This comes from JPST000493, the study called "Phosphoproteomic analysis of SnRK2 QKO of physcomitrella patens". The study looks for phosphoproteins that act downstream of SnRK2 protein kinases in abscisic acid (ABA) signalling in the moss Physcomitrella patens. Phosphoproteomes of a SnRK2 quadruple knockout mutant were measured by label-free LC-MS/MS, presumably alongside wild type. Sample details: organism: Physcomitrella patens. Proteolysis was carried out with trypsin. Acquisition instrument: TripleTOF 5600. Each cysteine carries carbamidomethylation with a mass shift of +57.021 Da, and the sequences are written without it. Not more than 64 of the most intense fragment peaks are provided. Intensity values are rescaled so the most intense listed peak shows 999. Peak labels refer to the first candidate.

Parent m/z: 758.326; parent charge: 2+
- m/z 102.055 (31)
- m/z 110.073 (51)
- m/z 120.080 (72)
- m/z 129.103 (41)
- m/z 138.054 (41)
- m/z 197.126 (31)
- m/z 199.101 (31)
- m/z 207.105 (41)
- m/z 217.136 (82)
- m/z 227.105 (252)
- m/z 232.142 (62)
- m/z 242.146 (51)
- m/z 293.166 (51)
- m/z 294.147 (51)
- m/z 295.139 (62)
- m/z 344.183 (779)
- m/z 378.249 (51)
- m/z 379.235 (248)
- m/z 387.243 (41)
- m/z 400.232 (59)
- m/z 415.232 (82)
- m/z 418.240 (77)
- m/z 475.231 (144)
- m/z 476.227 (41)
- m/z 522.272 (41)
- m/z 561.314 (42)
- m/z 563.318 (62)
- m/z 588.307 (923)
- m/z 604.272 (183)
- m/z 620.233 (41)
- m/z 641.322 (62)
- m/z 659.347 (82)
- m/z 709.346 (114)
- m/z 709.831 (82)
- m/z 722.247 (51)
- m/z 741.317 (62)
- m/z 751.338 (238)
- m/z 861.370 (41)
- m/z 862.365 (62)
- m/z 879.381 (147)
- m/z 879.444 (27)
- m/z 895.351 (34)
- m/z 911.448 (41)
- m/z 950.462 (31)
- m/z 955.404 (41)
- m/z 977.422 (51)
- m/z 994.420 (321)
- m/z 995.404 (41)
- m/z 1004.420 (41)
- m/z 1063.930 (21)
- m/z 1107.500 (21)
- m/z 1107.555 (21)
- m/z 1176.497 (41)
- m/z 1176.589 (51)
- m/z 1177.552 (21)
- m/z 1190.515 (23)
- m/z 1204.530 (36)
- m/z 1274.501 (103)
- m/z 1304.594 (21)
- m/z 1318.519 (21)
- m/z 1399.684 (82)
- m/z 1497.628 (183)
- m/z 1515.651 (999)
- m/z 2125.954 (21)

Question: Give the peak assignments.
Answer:
- 232.142: y2 +GR
- 475.231: y4 +NE
- 604.272: y5 +E
- 751.338: y6 +F
- 879.381: y7 +Q
- 994.420: y8 +D
- 1107.500: y9 +I
- 1274.501: y10 +S[+79.9663]
- 242.146: b2 +QL
- 861.370: y7-H2O
- 862.365: y7-NH3
- 620.233: b5-NH3
- 895.351: b7-NH3
- 709.346: p-H3PO4 2+
- 1515.651: p
- 102.055: imm E
- 120.080: imm F

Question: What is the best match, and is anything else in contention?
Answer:
1. QLS[+79.9663]IDQFENEGR	0.99

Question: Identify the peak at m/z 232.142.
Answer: The ion at m/z 232.142 is y2, corresponding to the last 2 residues (GR), charge 1+.

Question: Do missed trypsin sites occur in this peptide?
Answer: None.

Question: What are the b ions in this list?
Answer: b2.

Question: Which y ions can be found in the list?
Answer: y2, y4, y5, y6, y7, y8, y9 and y10.